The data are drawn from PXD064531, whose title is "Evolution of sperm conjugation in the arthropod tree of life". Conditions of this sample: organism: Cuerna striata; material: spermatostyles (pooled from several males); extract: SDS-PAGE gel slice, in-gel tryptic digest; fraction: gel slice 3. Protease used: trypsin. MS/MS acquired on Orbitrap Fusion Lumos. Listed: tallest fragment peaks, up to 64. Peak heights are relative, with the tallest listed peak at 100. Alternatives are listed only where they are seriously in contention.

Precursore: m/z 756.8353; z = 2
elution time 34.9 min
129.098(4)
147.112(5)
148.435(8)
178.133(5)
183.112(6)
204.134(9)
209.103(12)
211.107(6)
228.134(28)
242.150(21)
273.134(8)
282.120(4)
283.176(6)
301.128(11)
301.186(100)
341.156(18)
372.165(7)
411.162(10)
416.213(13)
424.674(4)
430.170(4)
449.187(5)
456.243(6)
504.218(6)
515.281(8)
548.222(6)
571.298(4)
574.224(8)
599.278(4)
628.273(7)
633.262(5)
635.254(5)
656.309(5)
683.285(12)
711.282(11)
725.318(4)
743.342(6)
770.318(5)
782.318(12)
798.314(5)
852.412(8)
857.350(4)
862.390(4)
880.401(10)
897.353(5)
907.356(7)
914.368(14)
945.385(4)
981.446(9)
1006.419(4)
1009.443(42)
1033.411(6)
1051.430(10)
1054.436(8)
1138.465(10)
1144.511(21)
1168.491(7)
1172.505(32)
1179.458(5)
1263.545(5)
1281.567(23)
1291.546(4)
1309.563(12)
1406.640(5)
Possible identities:
1. LNFSHGSHEYHAN (0.99)
Modified residues: none
Elemental formula: C66H89N21O21
Monoisotopic mass: 1511.6542 Da
Mass error: +1.2 ppm
Share of listed intensity explained: 47%
Cleavages seen: 10 of 12
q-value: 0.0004
Protein match: Pyruvate kinase (g.25095, A0A1B6G1K6)
Order taken from the database: L1-N2, A12-N13
Identified fragments:
1009.443  b9
1172.505  b10
228.134  b2
1281.567  a11
1144.511  a10
341.156  y3
914.368  y8
1309.563  b11
880.401  b8
1138.465  y10
411.162  internal-GSHE
1051.430  y9
981.446  a9
852.412  a8
372.165  internal-FSH
743.342  b7
1033.411  y9-18
211.107  b2-17
504.218  y4
770.318  y6
633.262  y5
656.309  b6
897.353  y8-17
862.390  b8-18
857.350  y7
430.170  internal-HEY
282.120  internal-SHG
1291.546  b11-18